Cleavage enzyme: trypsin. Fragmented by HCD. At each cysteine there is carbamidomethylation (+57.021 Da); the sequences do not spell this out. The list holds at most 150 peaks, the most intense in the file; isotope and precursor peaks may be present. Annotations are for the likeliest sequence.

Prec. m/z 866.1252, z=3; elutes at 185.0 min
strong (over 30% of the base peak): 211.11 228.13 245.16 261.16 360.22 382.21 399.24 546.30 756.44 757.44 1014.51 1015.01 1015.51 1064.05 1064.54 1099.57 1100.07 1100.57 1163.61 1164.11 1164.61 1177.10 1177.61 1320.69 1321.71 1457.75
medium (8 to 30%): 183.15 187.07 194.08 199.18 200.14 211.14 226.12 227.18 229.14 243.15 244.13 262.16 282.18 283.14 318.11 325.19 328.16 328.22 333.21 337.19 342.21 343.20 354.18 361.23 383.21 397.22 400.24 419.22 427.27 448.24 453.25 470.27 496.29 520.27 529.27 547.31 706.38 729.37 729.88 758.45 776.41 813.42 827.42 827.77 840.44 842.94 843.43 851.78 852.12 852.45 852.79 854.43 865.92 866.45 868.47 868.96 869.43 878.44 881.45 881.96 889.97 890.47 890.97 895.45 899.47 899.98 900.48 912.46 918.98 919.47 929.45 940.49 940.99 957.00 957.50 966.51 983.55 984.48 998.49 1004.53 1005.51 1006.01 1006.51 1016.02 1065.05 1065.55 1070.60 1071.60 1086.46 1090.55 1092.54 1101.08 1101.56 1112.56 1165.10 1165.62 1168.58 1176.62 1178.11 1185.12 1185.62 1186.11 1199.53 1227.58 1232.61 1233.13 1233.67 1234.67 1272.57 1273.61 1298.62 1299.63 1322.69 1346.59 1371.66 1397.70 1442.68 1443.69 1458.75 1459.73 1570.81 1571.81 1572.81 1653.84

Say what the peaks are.
261.16 is y2; 360.22 is y3; 546.30 is y4; 756.44 is y6; 983.55 is y8; 1070.60 is y9; 1233.67 is y10; 1320.69 is y11; 1457.75 is y12; 729.37 is y12²⁺; 1570.81 is y13; 842.94 is y14²⁺; 899.47 is y15²⁺; 957.00 is y16²⁺; 1014.51 is y17²⁺; 1064.05 is y18²⁺; 1099.57 is y19²⁺; 1185.12 is y20²⁺; 228.13 is b2; 399.24 is b3; 470.27 is b4; 912.46 is b8; 1168.58 is b20²⁺; 243.15 is y2-H2O; 244.13 is y2-NH3; 343.20 is y3-NH3; 529.27 is y4-NH3; 1005.51 is y17-H2O²⁺; 1090.55 is y19-H2O²⁺; 1176.62 is y20-NH3²⁺; 211.11 is b2-NH3; 382.21 is b3-NH3; 453.25 is b4-NH3; 895.45 is b8-NH3; 200.14 is a2; 183.15 is int LP-CO; 211.14 is int LP; 325.19 is int NLP; 397.22 is int PIW; 496.29 is int PIWV; 229.14 is b2 M+1; 262.16 is y2 M+1; 361.23 is y3 M+1; 383.21 is b3-NH3 M+1; 400.24 is b3 M+1; 547.31 is y4 M+1; 757.44 is y6 M+1; 758.45 is y6 M+2; 843.43 is y14²⁺ M+1; 957.50 is y16²⁺ M+1; 1006.01 is y17-H2O²⁺ M+1; 1006.51 is y17-H2O²⁺ M+2; 1015.01 is y17²⁺ M+1; 1015.51 is y17²⁺ M+2; 1016.02 is y17²⁺ M+3; 1064.54 is y18²⁺ M+1; 1065.05 is y18²⁺ M+2; 1065.55 is y18²⁺ M+3; 1071.60 is y9 M+1; 1100.07 is y19²⁺ M+1; 1100.57 is y19²⁺ M+2; 1101.08 is y19²⁺ M+3; 1185.62 is y20²⁺ M+1; 1186.11 is y20²⁺ M+2; 1234.67 is y10 M+1; 1321.71 is y11 M+1; 1458.75 is y12 M+1; 1571.81 is y13 M+1; 1572.81 is y13 M+2

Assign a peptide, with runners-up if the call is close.
* VQK[Carbamyl]AVDDLNLHSYSNLPIWVNK, probability 0.95

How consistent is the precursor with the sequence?
We calculate m/z 866.1221, so the error is +3.6 ppm.